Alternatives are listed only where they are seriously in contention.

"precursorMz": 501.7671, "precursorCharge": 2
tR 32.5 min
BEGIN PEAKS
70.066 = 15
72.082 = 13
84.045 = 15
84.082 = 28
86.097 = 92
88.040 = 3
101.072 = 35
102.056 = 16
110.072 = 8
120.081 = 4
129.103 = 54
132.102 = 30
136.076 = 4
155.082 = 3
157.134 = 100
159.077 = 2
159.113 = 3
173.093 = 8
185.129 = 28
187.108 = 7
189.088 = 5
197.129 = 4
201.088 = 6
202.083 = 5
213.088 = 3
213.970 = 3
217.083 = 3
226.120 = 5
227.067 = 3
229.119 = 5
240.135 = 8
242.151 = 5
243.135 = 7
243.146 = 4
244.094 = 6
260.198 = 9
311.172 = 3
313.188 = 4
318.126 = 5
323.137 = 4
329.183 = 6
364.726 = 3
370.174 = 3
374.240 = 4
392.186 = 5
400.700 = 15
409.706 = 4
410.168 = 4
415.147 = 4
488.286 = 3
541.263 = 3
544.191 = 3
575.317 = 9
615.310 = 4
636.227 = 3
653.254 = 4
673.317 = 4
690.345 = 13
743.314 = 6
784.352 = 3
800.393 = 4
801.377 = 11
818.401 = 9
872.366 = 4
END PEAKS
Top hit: ALQDSNNKL [0.99]
Modifications: none
Molecular formula: C41H71N13O16
Mass error: +5.5 ppm
Bond coverage: 7 of 8
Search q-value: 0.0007
From protein: Homer protein homolog 3 (HOMER3, Q9NSC5)
Neutral mass: 1001.520 Da
Assignments: 84.045 imm Q-NH3, 84.082 imm K-NH3, 86.097 imm L/I, 88.040 imm D, 101.072 imm Q, 132.102 y1+, 157.134 a2+, 185.129 b2+, 202.083 int(SN), 242.151 int(LQ), 243.146 int(NK), 244.094 int(QD), 260.198 y2+, 313.188 b3+, 374.240 y3+, 400.700 y7-H2O++, 409.706 y7++, 488.286 y4+, 575.317 y5+, 673.317 y6-NH3+, 690.345 y6+, 800.393 y7-H2O+, 801.377 y7-NH3+, 818.401 y7+

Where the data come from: The material is from Homo sapiens. Take into account that no protease digestion was applied to these peptides. Instrument = Q Exactive HF; fragmentation = HCD.